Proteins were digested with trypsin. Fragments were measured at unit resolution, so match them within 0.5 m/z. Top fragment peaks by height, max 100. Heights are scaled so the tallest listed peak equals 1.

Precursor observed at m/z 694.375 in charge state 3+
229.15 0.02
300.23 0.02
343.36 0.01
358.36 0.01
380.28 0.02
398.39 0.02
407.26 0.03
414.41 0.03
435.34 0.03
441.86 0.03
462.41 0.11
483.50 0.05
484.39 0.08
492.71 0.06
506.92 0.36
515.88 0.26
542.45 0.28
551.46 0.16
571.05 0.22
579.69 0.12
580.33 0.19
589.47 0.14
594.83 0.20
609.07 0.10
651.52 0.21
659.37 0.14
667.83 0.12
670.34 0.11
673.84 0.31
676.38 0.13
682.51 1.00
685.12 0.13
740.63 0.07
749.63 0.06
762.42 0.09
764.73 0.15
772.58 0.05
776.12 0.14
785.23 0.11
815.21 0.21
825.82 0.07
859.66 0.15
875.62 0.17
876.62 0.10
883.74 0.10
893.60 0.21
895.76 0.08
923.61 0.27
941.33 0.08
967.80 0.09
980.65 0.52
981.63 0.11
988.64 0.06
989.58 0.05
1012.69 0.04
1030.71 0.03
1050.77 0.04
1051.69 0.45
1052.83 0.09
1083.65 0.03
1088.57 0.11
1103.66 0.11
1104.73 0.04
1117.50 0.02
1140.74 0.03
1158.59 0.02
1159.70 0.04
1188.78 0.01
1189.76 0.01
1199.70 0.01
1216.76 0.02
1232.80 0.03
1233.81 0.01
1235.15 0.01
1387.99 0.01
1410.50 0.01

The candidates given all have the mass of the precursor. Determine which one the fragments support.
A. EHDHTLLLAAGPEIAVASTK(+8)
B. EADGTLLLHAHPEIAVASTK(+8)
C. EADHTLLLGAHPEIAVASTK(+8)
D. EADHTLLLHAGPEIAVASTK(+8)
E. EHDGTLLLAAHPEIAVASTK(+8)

EADHTLLLHAGPEIAVASTK(+8), option D.

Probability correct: 0.99
Fragment assignments:
| m/z | ion |
|---|---|
| 343.36 | y3+ |
| 414.41 | y4+ |
| 435.34 | b4-H2O+ |
| 462.41 | y9++ or b13+++ |
| 506.92 | b9-H2O++ |
| 515.88 | b9++ |
| 542.45 | b10-H2O++ |
| 551.46 | b10++ |
| 571.05 | b11-H2O++ |
| 579.69 | b11++ |
| 589.47 | y17+++ |
| 594.83 | y12++ |
| 651.52 | y13++ or y19+++ |
| 740.63 | b14-H2O++ |
| 749.63 | b14++ |
| 762.42 | b7-H2O+ |
| 764.73 | y15++ |
| 776.12 | b15-H2O++ |
| 785.23 | b15++ |
| 815.21 | y16++ |
| 875.62 | b8-H2O+ |
| 876.62 | b8-H2O+ M+1 |
| 883.74 | y17++ |
| 893.60 | b8+ |
| 923.61 | y9+ |
| 941.33 | y18++ |
| 967.80 | y19-H2O++ |
| 980.65 | y10+ |
| 981.63 | y10+ M+1 |
| 1012.69 | b9-H2O+ |
| 1030.71 | b9+ |
| 1051.69 | y11+ |
| 1052.83 | y11+ M+1 |
| 1083.65 | b10-H2O+ |
| 1140.74 | b11-H2O+ |
| 1158.59 | b11+ |
| 1188.78 | y12+ |
| 1189.76 | y12+ M+1 |